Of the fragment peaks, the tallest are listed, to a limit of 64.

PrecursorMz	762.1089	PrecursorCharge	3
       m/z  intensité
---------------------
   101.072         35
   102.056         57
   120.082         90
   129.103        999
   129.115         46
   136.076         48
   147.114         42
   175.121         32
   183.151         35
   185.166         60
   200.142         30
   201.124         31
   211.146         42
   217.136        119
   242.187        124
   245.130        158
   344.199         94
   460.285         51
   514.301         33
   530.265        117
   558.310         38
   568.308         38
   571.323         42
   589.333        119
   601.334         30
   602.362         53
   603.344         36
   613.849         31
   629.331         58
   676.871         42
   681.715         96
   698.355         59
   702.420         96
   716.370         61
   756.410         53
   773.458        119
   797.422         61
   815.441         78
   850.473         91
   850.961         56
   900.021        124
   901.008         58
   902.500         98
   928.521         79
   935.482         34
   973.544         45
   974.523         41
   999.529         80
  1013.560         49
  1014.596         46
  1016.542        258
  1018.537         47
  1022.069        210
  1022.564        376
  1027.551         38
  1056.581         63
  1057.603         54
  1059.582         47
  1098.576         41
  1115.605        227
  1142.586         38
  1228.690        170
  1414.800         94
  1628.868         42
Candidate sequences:
- LKPFVADVSVIVNEAIEQGKK	0.99
Molecular formula: C104H174N26O31
Calculated monoisotopic mass: 2283.2838 Da
Explained intensity: 67%
Backbone bonds with an ion: 13 of 20
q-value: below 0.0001
Precursor neutral mass: 2283.305 Da
Ion assignments: {"129.10": "y1-H2O", "1022.56": "y19²⁺ 13C", "1016.54": "y9", "1115.61": "y10", "1022.07": "y19²⁺", "1228.69": "y11", "242.19": "b2", "589.33": "y5", "773.46": "y7", "530.27": "int. PFVAD", "902.50": "y8", "681.72": "y19³⁺", "702.42": "y6", "344.20": "int. PFV", "1414.80": "y13", "850.47": "y16²⁺", "120.08": "immonium F", "999.53": "y9-NH3", "629.33": "int. PFVADV", "102.06": "immonium E", "460.29": "y4", "1013.56": "y19-NH3²⁺", "973.54": "y18²⁺", "147.11": "y1", "571.32": "y5-H2O", "1098.58": "y10-NH3", "558.31": "y10²⁺", "101.07": "immonium Q"}

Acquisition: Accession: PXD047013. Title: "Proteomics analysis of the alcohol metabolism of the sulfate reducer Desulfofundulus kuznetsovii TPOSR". This sample is of Desulfofundulus sp. TPOSR origin. The enzyme used for digestion was trypsin. Which instrument and fragmentation? Orbitrap Exploris 480 and HCD.